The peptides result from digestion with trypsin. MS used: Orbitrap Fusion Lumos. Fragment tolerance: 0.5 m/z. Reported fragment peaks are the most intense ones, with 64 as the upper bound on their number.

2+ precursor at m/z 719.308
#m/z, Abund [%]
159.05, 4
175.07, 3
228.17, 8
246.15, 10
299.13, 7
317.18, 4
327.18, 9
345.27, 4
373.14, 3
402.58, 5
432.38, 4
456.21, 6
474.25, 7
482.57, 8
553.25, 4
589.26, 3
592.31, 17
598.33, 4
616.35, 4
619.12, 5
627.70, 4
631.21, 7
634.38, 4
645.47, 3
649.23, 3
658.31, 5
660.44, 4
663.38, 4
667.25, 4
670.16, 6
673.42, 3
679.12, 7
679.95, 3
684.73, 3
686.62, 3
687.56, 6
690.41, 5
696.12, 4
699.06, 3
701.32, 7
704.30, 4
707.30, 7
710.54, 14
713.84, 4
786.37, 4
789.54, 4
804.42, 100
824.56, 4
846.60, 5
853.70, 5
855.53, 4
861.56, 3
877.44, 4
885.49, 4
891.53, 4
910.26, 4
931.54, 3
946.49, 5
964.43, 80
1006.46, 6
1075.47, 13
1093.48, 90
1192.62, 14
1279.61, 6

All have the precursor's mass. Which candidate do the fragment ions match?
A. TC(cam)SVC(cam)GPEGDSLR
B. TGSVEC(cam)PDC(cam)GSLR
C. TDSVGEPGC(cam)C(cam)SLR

TGSVEC(cam)PDC(cam)GSLR, labeled B.

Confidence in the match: 0.99
Assignments: b2 = 159.05; y1 = 175.07; b3-H2O = 228.17; b3 = 246.15; a4 = 317.18; b4-H2O = 327.18; b4 = 345.27; y4 = 432.38; b5-H2O = 456.21; b5 = 474.25; y5 = 592.31; b6-H2O = 616.35; b6 = 634.38; y6-NH3 = 690.41; y6 = 707.30; p-H2O^2 = 710.54; y7-H2O = 786.37; y7 = 804.42; y8-H2O = 946.49; y8 = 964.43; b9 = 1006.46; y9-H2O = 1075.47; y9 = 1093.48; y10 = 1192.62; y11 = 1279.61